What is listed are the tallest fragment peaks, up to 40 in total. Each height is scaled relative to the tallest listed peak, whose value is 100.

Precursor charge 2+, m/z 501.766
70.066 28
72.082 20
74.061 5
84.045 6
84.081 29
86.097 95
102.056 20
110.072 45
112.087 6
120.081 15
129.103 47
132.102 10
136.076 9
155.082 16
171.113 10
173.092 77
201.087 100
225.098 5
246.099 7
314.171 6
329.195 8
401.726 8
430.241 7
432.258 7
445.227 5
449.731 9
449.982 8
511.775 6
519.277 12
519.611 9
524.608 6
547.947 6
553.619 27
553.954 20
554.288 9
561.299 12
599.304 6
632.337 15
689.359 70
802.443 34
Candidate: AELGAERSGL
Conf.: very high
Modifications: none; Elemental formula: C41H71N13O16; Calculated mass: 1001.5142 Da; Explained intensity: 57%; Cleavages seen: 6 of 9; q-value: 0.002; Stretches of unproven order: A1-E2, R7-G9
Annotation:
  132.102 y1
  432.258 y4
  561.299 y5
  632.337 y6
  689.359 y7
  802.443 y8
  401.726 y8^2
  201.087 b2
  314.171 b3
  171.113 y2-H2O
  173.092 a2
  84.045 immonium E-H2O
  86.097 immonium L/I
  102.056 immonium E
  112.087 immonium R-NH3

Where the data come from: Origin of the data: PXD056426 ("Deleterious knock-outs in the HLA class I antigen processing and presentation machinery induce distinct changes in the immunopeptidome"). The sample derives from Homo sapiens. Sample conditions: strain: HAP1; material: cultured cells; extract: HLA class I immunopeptides (W6/32 immunoprecipitation). Enzyme field: none; sample not digested. The instrument was Q Exactive HF, and the fragmentation method was HCD.